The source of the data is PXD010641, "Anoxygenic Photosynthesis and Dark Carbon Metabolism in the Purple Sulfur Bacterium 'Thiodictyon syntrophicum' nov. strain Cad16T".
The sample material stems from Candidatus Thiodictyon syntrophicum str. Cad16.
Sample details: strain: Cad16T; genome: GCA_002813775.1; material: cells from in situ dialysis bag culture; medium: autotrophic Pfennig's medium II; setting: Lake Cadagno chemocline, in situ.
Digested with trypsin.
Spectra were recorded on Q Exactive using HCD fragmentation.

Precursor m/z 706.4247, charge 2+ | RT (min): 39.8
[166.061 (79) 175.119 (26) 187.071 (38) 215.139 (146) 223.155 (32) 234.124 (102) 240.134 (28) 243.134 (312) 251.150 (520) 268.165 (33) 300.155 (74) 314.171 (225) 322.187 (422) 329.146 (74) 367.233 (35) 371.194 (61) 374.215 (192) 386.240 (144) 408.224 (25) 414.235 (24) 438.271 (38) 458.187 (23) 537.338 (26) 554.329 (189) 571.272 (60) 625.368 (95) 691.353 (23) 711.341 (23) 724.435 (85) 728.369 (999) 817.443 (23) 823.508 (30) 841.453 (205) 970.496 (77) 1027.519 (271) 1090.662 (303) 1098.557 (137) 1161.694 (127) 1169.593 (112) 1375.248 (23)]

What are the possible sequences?
LHAPVAVVAPAPAAK 0.99

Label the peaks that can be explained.
b2+ 251.15, b3+ 322.19, y12+ 1090.66, y6+ 554.33, y4+ 386.24, y13+ 1161.69, y7+ 625.37, y8+ 724.44, int PVAV 367.23, int APV 268.17, a2+ 223.16, y9+ 823.51, int APA 240.13, int PVAVVA 537.34, int PAPAA 408.22
Likely also present: LEAAGELPAADQAR/2 at m/z 706.36, with y1+ 175.12, b2+ 243.13, b3+ 314.17, y3+ 374.22, b6+ 571.27, y7+ 728.37, y8+ 841.45, y9+ 970.50, y10+ 1027.52, y11+ 1098.56, y12+ 1169.59